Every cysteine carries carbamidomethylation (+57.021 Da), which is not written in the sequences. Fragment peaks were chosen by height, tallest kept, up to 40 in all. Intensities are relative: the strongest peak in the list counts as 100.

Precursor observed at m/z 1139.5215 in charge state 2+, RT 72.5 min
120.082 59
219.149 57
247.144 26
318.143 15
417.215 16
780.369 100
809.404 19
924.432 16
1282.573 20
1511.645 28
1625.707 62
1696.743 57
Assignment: FVTSFANTEEEVDRFGDMIA
Reliability: strong
Molecular formula: C100H148N24O35S; Calculated mass: 2277.0260 Da; Error: +1.1 ppm; Matched intensity: 72%; Cleavages seen: 6 of 19; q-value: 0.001; Protein: L-threonine aldolase (BruAb2_0052, Q57A31); Position in protein: 330-349; Protein's organism: Brucella abortus; Measured neutral mass: 2277.028 Da; Stretches of unproven order: F1-V2, T3-F5, T8-V12, R14-A20
Fragment ions:
120.082 59 F immonium
219.149 57 a2
247.144 26 b2
318.143 15 ?
417.215 16 b4-H2O
780.369 100 ?
809.404 19 y7
924.432 16 y8
1282.573 20 ?
1511.645 28 y13
1625.707 62 y14
1696.743 57 y15

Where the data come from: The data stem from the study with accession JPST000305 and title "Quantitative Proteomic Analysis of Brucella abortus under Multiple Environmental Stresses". In terms of species, the sample is from Brucella abortus. Sample conditions: strain: 104-M; material: cells. Cleaved with trypsin. Tandem mass spectra were obtained on Q Exactive.